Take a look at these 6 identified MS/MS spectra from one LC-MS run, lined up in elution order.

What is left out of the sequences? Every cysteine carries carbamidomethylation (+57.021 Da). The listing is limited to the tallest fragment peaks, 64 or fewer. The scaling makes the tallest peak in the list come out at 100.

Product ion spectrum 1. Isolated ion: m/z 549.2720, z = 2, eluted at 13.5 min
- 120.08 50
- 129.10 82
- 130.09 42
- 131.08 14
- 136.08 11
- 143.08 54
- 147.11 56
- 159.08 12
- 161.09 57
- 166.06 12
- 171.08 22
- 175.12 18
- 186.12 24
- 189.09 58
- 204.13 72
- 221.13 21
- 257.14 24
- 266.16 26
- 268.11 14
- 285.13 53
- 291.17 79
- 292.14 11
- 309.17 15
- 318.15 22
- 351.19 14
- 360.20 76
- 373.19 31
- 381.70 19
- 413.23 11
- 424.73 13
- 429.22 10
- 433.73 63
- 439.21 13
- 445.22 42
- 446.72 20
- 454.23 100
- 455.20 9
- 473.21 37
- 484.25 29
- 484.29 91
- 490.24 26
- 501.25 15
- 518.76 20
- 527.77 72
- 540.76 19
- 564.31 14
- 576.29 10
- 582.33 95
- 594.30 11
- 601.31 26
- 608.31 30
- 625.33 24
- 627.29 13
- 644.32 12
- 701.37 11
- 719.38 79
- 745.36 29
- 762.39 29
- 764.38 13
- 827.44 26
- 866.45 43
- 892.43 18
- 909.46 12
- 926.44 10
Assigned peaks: 120.08: Imm-F | 129.10: y1-H2O | 130.09: y1-NH3 | 136.08: Imm-Y | 147.11: y1 | 186.12: y2-H2O | 204.13: y2 | 257.14: internal-FH-CO | 266.16: internal-HK | 285.13: internal-FH | 291.17: y3 | 351.19: y6-H2O(2+) | 360.20: y6(2+) | 413.23: internal-FHK | 424.73: y7-H2O(2+) | 429.22: internal-HKY | 433.73: y7(2+) | 454.23: y4 | 484.25: y8(2+) | 540.76: p-NH3(2+) | 564.31: y5-H2O | 576.29: internal-FHKY | 582.33: y5 | 627.29: b5-NH3 | 644.32: b5 | 701.37: y6-H2O | 719.38: y6 | 866.45: y7
Ranking:
1) [+43.0058]-STFHKYSGK (confident, 99%)
Calculated monoisotopic mass: 1096.5302 Da
Protein: Protein S100-A4 (S100A4, P26447)
Position in protein: 14-22
Neutral mass: 1096.529 Da

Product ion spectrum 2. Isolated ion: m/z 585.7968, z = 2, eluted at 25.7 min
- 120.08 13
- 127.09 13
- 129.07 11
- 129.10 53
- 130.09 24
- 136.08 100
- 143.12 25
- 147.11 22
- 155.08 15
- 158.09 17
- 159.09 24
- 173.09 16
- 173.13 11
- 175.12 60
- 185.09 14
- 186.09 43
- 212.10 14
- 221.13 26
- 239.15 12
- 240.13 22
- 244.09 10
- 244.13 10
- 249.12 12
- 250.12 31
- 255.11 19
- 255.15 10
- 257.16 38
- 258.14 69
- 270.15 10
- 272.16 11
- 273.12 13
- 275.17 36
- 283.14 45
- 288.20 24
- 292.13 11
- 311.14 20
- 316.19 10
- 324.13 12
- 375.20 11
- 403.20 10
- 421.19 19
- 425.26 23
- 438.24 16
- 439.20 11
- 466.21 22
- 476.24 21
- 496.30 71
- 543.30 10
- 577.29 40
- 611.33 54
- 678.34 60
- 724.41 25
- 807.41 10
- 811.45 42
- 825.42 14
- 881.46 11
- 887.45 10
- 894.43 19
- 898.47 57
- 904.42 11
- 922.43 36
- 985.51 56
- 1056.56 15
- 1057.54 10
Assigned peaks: 158.09: a2 | 175.12: y1 | 186.09: b2 | 255.11: b3-H2O | 273.12: b3 | 288.20: y2 | 324.13: internal-DAH | 425.26: y3 | 496.30: y4 | 611.33: y5 | 724.41: y6 | 811.45: y7 | 898.47: y8 | 985.51: y9
Ranking:
1) [+43.0058]-AASSSLDAHIR (confident, 99%)
Calculated monoisotopic mass: 1169.5789 Da
Protein: Superkiller complex protein 8 (SKIC8, Q9GZS3)
Position in protein: 79-89
Neutral mass: 1169.579 Da

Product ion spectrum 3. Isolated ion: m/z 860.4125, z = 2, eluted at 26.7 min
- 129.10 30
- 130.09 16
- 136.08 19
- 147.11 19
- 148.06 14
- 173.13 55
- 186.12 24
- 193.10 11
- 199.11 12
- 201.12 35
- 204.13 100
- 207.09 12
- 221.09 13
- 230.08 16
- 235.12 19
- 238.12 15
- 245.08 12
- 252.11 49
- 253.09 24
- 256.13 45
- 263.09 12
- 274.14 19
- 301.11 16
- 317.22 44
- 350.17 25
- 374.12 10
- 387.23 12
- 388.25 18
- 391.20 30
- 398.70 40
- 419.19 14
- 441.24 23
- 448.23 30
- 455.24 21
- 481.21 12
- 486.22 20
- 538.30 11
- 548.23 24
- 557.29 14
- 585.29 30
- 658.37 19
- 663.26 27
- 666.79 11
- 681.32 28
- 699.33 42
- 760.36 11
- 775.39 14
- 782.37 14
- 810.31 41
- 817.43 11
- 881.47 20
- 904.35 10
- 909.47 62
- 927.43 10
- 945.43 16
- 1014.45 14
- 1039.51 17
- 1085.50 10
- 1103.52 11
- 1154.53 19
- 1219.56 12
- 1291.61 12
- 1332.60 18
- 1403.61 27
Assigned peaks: 129.10: y1-H2O | 130.09: y1-NH3 | 136.08: Imm-Y | 147.11: y1 | 173.13: a2 | 186.12: y2-H2O | 201.12: b2 | 204.13: y2 | 301.11: internal-AND | 317.22: y3 | 388.25: y4 | 481.21: internal-LDHD | 666.79: b12(2+) | 681.32: b6 | 760.36: y14(2+) | 775.39: y8 | 782.37: b7 | 945.43: b8 | 1014.45: b9-H2O | 1039.51: y10 | 1154.53: y11 | 1403.61: b13
Ranking:
1) TVLDHDTYSANDAIGK (confident, 99%)
Calculated monoisotopic mass: 1718.8111 Da
Protein: C2 domain-containing protein 5 (C2CD5, Q86YS7)
Position in protein: 73-88
Neutral mass: 1718.810 Da

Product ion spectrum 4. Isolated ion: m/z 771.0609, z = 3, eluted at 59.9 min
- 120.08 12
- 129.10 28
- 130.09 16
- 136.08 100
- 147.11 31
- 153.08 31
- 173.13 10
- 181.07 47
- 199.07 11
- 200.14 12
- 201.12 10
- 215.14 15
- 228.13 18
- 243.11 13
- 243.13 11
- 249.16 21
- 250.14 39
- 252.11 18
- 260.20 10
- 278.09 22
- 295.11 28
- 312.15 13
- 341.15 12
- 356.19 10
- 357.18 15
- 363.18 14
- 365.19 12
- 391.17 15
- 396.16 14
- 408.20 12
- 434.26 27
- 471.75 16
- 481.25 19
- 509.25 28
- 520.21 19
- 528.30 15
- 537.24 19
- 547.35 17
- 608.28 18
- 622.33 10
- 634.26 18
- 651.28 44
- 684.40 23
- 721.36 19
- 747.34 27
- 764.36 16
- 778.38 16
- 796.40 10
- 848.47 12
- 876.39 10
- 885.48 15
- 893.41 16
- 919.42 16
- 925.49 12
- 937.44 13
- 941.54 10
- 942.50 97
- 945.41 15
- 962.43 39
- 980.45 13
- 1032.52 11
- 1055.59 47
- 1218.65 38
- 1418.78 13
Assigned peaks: 129.10: y1-H2O | 130.09: y1-NH3 | 136.08: Imm-Y | 147.11: y1 | 153.08: a1 | 173.13: internal-SL-CO | 181.07: b1 | 200.14: internal-NL-CO | 201.12: internal-SL | 215.14: internal-LE-CO | 228.13: internal-NL | 243.13: internal-LE | 252.11: internal-NH | 260.20: y2 | 278.09: b2-NH3 | 295.11: b2 | 357.18: internal-NLE | 365.19: internal-NHI | 391.17: b3-NH3 | 396.16: internal-GSNH | 408.20: b3 | 434.26: y4 | 471.75: y9(2+) | 509.25: a4 | 520.21: b4-NH3 | 528.30: y10(2+) | 537.24: b4 | 547.35: y5 | 634.26: b5-NH3 | 651.28: b5 | 684.40: y6 | 747.34: b6-NH3 | 764.36: b6 | 885.48: y8 | 893.41: b7 | 942.50: y9 | 962.43: b8-H2O | 980.45: b8 | 1055.59: y10 | 1218.65: y11
Ranking:
1) [+43.0058]-HNLENLESLYLGSNHISSIK (confident, 99%)
Calculated monoisotopic mass: 2310.1604 Da
Protein: CD180 antigen (CD180, Q99467)
Position in protein: 146-165
Neutral mass: 2310.161 Da

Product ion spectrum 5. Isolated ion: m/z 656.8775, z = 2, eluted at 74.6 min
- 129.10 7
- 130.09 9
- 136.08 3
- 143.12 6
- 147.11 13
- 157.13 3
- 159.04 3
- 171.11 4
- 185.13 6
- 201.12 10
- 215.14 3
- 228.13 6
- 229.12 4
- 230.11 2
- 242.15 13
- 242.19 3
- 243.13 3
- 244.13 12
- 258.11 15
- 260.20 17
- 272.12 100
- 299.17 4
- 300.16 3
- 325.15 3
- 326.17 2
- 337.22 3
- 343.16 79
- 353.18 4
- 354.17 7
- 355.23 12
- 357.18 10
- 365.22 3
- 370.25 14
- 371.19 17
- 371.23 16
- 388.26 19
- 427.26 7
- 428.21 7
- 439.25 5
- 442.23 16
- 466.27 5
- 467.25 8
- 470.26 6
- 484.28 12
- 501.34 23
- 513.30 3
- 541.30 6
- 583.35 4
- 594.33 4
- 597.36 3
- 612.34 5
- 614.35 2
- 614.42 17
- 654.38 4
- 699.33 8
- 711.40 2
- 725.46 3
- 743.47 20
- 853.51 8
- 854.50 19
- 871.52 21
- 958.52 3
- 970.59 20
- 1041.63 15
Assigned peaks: 129.10: y1-H2O | 130.09: y1-NH3 | 143.12: internal-AV-CO | 147.11: y1 | 157.13: internal-IA-CO | 159.04: b1 | 171.11: internal-AV | 185.13: internal-IA | 215.14: internal-EL-CO | 228.13: internal-VQ | 230.11: internal-QE-CO | 242.15: internal-LQ | 242.19: y2-H2O | 243.13: internal-EL | 244.13: a2 | 258.11: internal-QE | 260.20: y2 | 272.12: b2 | 299.17: internal-AVQ | 325.15: b3-H2O | 343.16: b3 | 353.18: internal-QEL-H2O | 355.23: internal-LLQ | 357.18: internal-VQE | 370.25: y3-H2O | 371.19: internal-QEL | 371.23: y3-NH3 | 388.26: y3 | 427.26: y7-H2O(2+) | 428.21: internal-AVQE | 442.23: b4 | 470.26: internal-VQEL | 484.28: internal-QELL | 501.34: y4 | 614.42: y5 | 699.33: b6 | 725.46: y6-H2O | 743.47: y6 | 853.51: y7-H2O | 854.50: y7-NH3 | 871.52: y7 | 970.59: y8 | 1041.63: y9
Ranking:
1) [+43.0058]-DIAVQELLQLK (confident, 99%)
Calculated monoisotopic mass: 1311.7398 Da
Protein: Bifunctional glutamate/proline--tRNA ligase (EPRS1, P07814)
Position in protein: 929-939
Neutral mass: 1311.740 Da

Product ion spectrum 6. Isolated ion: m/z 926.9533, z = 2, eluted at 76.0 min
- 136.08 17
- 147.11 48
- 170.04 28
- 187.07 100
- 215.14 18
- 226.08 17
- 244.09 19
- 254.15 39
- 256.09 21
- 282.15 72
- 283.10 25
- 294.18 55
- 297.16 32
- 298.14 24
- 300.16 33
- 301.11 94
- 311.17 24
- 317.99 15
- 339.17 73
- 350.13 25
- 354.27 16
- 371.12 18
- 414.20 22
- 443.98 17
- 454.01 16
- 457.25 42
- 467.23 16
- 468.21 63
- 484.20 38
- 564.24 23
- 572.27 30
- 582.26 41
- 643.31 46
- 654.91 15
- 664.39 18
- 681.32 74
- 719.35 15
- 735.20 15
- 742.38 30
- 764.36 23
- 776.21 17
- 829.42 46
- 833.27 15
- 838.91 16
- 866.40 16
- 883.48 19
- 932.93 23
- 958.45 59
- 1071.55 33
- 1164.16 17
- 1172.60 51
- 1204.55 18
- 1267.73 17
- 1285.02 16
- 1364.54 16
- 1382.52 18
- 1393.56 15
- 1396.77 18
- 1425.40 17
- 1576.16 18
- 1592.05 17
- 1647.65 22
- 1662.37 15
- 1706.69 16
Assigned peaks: 136.08: Imm-Y | 147.11: y1 | 187.07: internal-GE | 215.14: internal-TI | 226.08: internal-EN-H2O | 244.09: internal-EN | 254.15: a3 | 282.15: b3 | 283.10: internal-GEN-H2O | 294.18: y2 | 300.16: internal-LGE | 301.11: internal-GEN | 311.17: a4 | 339.17: b4 | 350.13: internal-ADY | 457.25: y3 | 468.21: b5 | 564.24: b6-H2O | 572.27: y4 | 582.26: b6 | 643.31: y5 | 681.32: b7 | 742.38: y6 | 764.36: b8-H2O | 829.42: y7 | 958.45: y8 | 1071.55: y9 | 1172.60: y10
Ranking:
1) [-17.0265]-QGLGENVTIESVADYFK (confident, 99%)
Calculated monoisotopic mass: 1851.8891 Da
Protein: RNA-binding protein FUS (FUS, P35637)
Position in protein: 290-306
Neutral mass: 1851.892 Da

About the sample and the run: Sampled organism(s): Homo sapiens. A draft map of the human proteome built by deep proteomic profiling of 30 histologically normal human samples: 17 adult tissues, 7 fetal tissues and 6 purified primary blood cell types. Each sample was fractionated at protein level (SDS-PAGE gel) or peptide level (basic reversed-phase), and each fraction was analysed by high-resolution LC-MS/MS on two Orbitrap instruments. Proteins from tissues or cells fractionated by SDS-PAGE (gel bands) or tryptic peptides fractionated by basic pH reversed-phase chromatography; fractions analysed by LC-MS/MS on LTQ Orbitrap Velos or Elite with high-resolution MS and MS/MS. Experimental condition: clinical group: histologically normal; time: adult; material: monocytes; extract: basic reversed-phase peptide fractionation; method: basic reversed-phase fractionation, LTQ Orbitrap Elite; fraction: 23. The fragmentation method was HCD.